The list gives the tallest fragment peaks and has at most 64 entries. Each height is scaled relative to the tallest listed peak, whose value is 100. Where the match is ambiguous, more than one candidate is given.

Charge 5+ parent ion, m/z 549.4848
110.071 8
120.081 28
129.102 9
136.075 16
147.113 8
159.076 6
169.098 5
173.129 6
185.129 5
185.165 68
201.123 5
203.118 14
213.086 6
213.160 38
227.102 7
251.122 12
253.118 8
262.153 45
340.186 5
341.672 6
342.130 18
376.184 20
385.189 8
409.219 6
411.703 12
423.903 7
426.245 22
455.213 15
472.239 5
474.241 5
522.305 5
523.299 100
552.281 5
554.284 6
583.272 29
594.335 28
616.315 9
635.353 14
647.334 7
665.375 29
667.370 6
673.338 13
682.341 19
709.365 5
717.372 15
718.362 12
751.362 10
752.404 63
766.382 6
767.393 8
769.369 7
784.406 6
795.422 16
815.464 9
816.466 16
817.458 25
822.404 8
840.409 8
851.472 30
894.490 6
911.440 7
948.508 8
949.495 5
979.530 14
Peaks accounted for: 647.334 = y5 | 718.362 = y6 | 409.219 = y7²⁺ | 522.305 = y9²⁺ | 635.353 = y11²⁺ | 423.903 = y11³⁺ | 784.406 = b6 | 474.241 = b7²⁺ | 552.281 = b9²⁺ | 616.315 = b10²⁺ | 673.338 = b11²⁺ | 767.393 = b6-NH3 | 110.071 = Imm-H | 136.075 = Imm-Y
Ranked matches:
1) YVDRIHYVGQNEPELLVAHAYTR | 0.90
Precursor error: -0.1 ppm | Bonds covered: 10 of 22 | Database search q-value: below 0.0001 | Precursor neutral mass: 2742.388 Da | Residues the ladder does not order: Y1-H6, V8-G9, P13-E14, H19-R23
Probable second peptide in the scan: VLPDELQVSAAPPGPR/3 at m/z 549.30, with 213.160 = b2 | 426.245 = y4 | 523.299 = y5 | 554.284 = b5 | 594.335 = y6 | 665.375 = y7 | 667.370 = b6 | 752.404 = y8 | 795.422 = b7 | 851.472 = y9 | 894.490 = b8 | 979.530 = y10

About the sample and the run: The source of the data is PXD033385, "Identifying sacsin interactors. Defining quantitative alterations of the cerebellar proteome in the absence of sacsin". The study's record names Homo sapiens and Mus musculus. Sample conditions: strain: C57BL/6; material: cerebellum; genotype: Sacs knockout; extract: whole tissue lysate (8 M urea); method: Orbitrap Exploris 480. For digestion, trypsin was used. Fragment ions were generated by HCD.